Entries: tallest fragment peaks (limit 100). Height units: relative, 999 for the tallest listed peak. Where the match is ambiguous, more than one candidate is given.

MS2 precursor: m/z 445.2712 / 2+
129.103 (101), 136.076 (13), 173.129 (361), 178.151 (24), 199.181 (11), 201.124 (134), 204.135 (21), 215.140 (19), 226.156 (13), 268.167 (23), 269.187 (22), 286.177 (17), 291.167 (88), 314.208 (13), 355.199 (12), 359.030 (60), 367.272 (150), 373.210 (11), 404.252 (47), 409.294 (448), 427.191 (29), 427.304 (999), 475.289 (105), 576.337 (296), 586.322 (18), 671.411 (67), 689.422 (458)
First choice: SLLTALSGK, near certain
Mods: none
Precursor error: -0.2 ppm
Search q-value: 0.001
Source protein: Condensin complex subunit 2 (NCAPH, Q15003)
Residues: 653-661
Taxon: Homo sapiens
Peak assignments: 129.103: y1-H2O, 173.129: a2, 201.124: b2, 204.135: y2, 215.140: int LT, 268.167: int LTA-H2O, 286.177: int LTA, 291.167: y3, 314.208: b3, 373.210: int TALS, 404.252: y4, 475.289: y5, 576.337: y6, 671.411: y7-H2O, 689.422: y7

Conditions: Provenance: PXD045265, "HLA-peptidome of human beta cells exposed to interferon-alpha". Source species: Homo sapiens. Experimental condition: strain: ECN90 beta-cell line; material: pancreatic beta cells; treatment: interferon-alpha; fraction: even HPLC fractions pool. The peptides were analyzed without enzymatic digestion. The instrument used was Q Exactive HF.